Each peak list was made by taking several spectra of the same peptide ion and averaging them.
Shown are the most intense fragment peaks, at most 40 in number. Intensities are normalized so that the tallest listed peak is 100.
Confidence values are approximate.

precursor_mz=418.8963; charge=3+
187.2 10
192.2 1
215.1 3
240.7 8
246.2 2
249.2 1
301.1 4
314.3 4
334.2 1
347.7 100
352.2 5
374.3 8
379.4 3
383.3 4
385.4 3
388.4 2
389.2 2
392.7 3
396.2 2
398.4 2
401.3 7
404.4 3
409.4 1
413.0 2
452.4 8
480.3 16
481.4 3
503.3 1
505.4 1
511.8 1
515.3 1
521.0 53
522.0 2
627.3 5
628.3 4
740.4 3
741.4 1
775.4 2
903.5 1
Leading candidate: TIHYIFPHAR
Conf.: 0.99
Formula: C60H87N17O13
Calculated monoisotopic mass: 1253.6669 Da
Intensity explained: 80%
Backbone bonds with an ion: 7 of 9
Organism: Rattus norvegicus
Order taken from the database: T1-I2, A9-R10
Annotated peaks: 187.2: a2; 215.1: b2; 240.7: y4^2; 246.2: y2; 314.3: y5^2; 347.7: y8^3; 352.2: b3; 383.3: y3; 452.4: y7^2; 480.3: y4; 481.4: y4 isotope; 521.0: y8^2; 627.3: y5; 740.4: y6; 741.4: y6 isotope; 775.4: b6; 903.5: y7

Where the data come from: Source organism: Rattus norvegicus. Acquired with CID fragmentation. Fragment m/z values are accurate only to about 0.5.